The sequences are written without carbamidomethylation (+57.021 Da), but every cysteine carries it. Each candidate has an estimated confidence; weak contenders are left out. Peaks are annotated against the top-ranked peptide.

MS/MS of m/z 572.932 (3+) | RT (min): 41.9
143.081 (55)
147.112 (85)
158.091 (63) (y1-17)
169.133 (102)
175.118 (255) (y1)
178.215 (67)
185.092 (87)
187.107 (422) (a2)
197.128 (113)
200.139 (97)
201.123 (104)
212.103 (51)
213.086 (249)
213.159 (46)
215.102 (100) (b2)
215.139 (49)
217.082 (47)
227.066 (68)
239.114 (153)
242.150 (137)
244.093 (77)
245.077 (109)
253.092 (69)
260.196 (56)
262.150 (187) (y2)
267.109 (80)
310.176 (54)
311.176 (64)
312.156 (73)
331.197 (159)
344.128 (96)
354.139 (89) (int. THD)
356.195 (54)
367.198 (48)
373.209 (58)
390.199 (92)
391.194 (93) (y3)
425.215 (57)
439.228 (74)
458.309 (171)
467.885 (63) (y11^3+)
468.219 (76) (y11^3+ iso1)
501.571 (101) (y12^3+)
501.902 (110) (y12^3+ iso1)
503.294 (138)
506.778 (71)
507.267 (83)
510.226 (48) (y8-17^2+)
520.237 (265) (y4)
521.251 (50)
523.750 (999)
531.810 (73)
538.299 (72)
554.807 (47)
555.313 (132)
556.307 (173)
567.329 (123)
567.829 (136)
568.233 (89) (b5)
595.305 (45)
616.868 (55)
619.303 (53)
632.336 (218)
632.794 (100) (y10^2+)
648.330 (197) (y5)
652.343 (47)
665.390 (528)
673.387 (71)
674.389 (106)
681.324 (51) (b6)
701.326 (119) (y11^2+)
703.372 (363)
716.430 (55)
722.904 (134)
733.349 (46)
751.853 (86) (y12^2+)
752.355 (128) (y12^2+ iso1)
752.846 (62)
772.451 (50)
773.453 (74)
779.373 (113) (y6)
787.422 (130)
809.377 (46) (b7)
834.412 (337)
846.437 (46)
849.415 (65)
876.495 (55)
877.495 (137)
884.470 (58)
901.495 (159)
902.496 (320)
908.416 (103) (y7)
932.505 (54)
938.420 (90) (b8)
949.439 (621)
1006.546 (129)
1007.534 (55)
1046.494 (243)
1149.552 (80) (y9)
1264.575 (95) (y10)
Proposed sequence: DVTHDLQEMKEESR (firm, 99%)
Calculated monoisotopic mass: 1715.7785 Da
Explained intensity: 25%
Bonds covered: 12 of 13
Protein's organism: Homo sapiens
Termini: one end was not made by the enzyme
Residues whose order the peaks leave open: D1-V2

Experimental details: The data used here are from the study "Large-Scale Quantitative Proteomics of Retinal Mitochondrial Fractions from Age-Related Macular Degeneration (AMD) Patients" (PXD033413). Material from Homo sapiens was analysed. Experimental condition: material: retinal pigment epithelium, organelle-enriched fraction; clinical group: early AMD (Minnesota Grading System stage 2). Proteins were proteolysed with trypsin. The instrument used was Orbitrap Fusion Lumos.